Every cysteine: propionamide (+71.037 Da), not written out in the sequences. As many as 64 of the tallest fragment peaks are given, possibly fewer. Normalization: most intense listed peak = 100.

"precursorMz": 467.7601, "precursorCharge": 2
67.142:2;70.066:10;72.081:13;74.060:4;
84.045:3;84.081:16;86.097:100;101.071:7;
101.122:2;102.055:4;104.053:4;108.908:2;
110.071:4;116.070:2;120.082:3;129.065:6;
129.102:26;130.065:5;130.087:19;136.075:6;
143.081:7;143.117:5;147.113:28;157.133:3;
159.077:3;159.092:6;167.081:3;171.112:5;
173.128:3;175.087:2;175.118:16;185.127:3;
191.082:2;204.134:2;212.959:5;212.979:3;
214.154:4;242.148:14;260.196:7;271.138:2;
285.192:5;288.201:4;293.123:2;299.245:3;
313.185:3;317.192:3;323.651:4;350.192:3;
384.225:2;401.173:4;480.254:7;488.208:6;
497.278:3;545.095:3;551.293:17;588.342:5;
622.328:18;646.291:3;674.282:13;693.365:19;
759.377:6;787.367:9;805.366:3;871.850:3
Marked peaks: 175.118 (y1+ +R), 317.192 (y3+ +AA), 480.254 (y4+ +Y), 551.293 (y5+ +A), 622.328 (y6+ +A), 693.365 (y7+ +A), 129.065 (b2+ +AG), 242.148 (b3+ +I), 313.185 (b4+ +A), 384.225 (b5+ +A), 101.071 (a2+), 214.154 (a3+), 285.192 (a4+), 143.081 (int(AA)), 143.117 (int(GI-CO)), 157.133 (int(IA-CO)), 171.112 (int(GI)), 185.127 (int(IA)), 86.097 (imm L/I), 136.075 (imm Y)
Possible identities: {"AGIAAAYAAR": "99%"}
Formula: C41H67N13O12
Precursor mass error: +2.6 ppm
Intensity explained: 49%
Bonds covered: 7 of 9
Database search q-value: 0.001
Taxon: Bos taurus
Cleavage: one end was not made by the enzyme
Order taken from the database: A1-G2

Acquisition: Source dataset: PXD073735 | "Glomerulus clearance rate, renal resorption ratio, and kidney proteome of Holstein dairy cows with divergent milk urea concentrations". Source species: Bos taurus. The sample: strain: German Holstein; material: kidney cortex and medulla; medium: total mixed ration, 15% crude protein. Enzyme used for proteolysis: trypsin. Mass spectrometer: Q Exactive HF.